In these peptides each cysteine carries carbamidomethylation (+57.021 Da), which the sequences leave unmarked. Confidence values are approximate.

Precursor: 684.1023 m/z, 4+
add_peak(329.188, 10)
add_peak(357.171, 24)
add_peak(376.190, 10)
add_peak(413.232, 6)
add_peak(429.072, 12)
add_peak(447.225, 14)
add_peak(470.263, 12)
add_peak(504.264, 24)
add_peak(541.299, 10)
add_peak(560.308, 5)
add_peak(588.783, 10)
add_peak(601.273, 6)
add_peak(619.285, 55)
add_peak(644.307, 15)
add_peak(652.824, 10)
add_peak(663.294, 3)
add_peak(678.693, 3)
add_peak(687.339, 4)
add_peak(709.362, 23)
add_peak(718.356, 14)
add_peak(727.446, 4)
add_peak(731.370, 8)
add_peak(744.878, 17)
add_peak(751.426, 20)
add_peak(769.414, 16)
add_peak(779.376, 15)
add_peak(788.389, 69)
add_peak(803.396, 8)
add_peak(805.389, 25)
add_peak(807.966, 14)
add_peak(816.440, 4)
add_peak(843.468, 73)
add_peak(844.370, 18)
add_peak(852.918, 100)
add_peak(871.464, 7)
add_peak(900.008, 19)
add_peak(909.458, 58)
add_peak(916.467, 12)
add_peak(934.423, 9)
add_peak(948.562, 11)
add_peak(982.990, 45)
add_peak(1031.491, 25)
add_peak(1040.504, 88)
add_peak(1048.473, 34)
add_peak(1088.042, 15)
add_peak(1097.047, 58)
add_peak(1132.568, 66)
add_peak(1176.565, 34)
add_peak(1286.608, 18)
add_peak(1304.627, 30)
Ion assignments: y4 at 504.264; y5 +N(+0.98) at 619.285; y6 +V at 718.356; y7 +S at 805.389; y8 +E at 934.423; y9 +N at 1048.473; y10 +K at 1176.565; y10++ at 588.783; y11 +Q at 1304.627; y11++ at 652.824; y12++ +I at 709.362; y13++ +A at 744.878; y14++ +S at 788.389; y15++ +E at 852.918; y16++ +I at 909.458; y17++ +F at 982.990; y18++ +D at 1040.504; y19++ +L at 1097.047; y20++ +A at 1132.568; b4 at 357.171; b5 +I at 470.263; b6 +A at 541.299; b8 +LD at 769.414; b9 +F at 916.467; b16++ at 843.468; y11-H2O at 1286.608; y11-NH3++ at 644.307; y14-H2O++ at 779.376; y18-H2O++ at 1031.491; y19-H2O++ at 1088.042; int LDF at 376.190; int ALDF at 447.225
Peptide call: AGEVIALDFIESAIQKNESVN(+0.98)GHYK [98%]
Theoretical neutral mass: 2732.3657 Da | Precursor mass error: +5.3 ppm | Precursor neutral mass: 2732.380 Da | Order taken from the database: A1-V4, G22-K25

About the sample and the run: Species: Arabidopsis thaliana. Conditions of this sample: material: rosette leaf, StrepTactin affinity eluate. Proteins were cut into peptides with trypsin. MS/MS acquired on Q Exactive.